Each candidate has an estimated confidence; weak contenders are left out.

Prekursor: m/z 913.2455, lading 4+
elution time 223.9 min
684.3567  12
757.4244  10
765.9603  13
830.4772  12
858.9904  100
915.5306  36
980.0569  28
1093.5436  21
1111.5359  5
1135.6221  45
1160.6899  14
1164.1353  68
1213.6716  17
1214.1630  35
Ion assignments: 684.3567 = b7 | 757.4244 = y22 3+ | 765.9603 = y15 2+ | 830.4772 = y16 2+ | 858.9904 = y17 2+ | 915.5306 = y18 2+ | 980.0569 = y19 2+ | 1093.5436 = b11-H2O | 1111.5359 = b11 | 1135.6221 = y22 2+ | 1160.6899 = y11 | 1164.1353 = y23 2+ | 1213.6716 = y24 2+ | 1214.1630 = y24 2+ isotope
Top candidate: LADGVEVGPWSIVGPDVEIGEGTVIGPHVVLKGPTR 90%
PTMs: none; Molecular formula: C165H265N43O50; Mass error: +0.4 ppm; Bond coverage: 11 of 35; From protein: Acyl-[acyl-carrier-protein]--UDP-N-acetylglucosamine O-acyltransferase (lpxA, Q88MG8); Protein positions: 16-51; Taxon: Pseudomonas putida; Observed mass: 3648.953 Da; Stretches of unproven order: L1-V7, G8-S11, P15-V17, G22-I25, G26-R36

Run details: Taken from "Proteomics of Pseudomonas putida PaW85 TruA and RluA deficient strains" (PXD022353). Sample from Pseudomonas putida KT2440. Sample details: strain: PaW85 (KT2440 isogenic); material: whole cells; genotype: rluA deletion; medium: M9 glucose + casamino acids; time: mid-log phase. Proteolytic enzyme: trypsin. MS used: LTQ Orbitrap XL.